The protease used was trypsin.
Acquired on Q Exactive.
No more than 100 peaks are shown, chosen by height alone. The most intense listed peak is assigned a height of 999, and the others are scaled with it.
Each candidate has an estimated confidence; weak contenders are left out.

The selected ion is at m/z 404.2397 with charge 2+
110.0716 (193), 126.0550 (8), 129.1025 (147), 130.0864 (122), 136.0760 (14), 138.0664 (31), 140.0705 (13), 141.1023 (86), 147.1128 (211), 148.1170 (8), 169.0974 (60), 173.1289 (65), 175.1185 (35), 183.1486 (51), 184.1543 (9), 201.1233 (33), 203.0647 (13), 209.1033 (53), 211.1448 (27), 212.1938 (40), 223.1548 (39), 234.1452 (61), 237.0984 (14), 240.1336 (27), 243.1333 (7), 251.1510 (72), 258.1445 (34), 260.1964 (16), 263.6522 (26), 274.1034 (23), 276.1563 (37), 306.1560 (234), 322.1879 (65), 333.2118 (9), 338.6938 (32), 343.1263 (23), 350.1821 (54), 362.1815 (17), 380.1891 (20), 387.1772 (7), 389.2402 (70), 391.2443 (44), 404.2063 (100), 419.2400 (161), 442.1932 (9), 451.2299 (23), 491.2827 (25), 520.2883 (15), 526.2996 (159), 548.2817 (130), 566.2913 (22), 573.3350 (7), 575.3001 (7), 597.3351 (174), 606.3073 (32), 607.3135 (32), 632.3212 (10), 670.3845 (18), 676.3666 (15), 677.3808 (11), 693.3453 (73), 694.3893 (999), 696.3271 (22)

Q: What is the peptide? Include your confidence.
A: IPAHIEK
ID confidence: high

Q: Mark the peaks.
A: 147.1128 y1 | 276.1563 y2 | 389.2402 y3 | 526.2996 y4 | 263.6522 y4++ | 597.3351 y5 | 694.3893 y6 | 211.1448 b2 | 419.2400 b4 | 129.1025 y1-H2O | 130.0864 y1-NH3 | 258.1445 y2-H2O | 338.6938 y6-H2O++ | 183.1486 a2 | 391.2443 a4 | 141.1023 PA-CO internal | 169.0974 PA internal | 209.1033 AH internal | 223.1548 HI-CO internal | 243.1333 IE internal | 251.1510 HI internal | 306.1560 PAH internal | 322.1879 AHI internal | 451.2299 AHIE internal | 548.2817 PAHIE internal | 110.0716 H immonium | 148.1170 y1 13C | 184.1543 a2 13C

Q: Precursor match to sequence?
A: -0.2 ppm, based on a calculated m/z of 404.2398.

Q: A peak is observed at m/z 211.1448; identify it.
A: The signal at m/z 211.1448 is annotated b2: the first 2 residues (IP), charge 1+.